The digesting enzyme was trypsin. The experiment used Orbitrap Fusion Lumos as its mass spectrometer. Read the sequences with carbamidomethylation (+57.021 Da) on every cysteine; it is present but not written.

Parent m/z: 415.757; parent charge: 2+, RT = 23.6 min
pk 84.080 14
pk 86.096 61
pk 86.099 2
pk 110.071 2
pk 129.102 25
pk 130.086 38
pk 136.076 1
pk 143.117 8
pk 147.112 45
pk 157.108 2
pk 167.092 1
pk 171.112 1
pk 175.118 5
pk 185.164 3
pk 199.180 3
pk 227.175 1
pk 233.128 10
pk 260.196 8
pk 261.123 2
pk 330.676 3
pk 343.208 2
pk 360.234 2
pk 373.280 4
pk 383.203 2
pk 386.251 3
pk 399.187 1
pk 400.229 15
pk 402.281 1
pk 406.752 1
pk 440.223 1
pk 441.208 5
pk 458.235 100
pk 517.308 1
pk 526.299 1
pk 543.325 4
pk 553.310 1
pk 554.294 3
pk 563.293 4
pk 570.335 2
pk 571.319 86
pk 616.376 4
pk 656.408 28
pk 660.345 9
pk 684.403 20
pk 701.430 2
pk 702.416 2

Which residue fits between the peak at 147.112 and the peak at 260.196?
The interval measures 113.084 and matches leucine or isoleucine (L/I), residue mass 113.084.

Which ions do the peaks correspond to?
84.080: immonium K-NH3
86.096: immonium L/I
129.102: y1-H2O
130.086: y1-NH3
147.112: y1
199.180: internal LI-CO
227.175: internal LI
260.196: y2
343.208: b3
373.280: y3
406.752: prec-H2O^2
440.223: b4-H2O
441.208: b4-NH3
458.235: b4
543.325: a5
553.310: b5-H2O
554.294: b5-NH3
571.319: b5
656.408: a6
684.403: b6

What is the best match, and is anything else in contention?
RSVDLIK (0.95)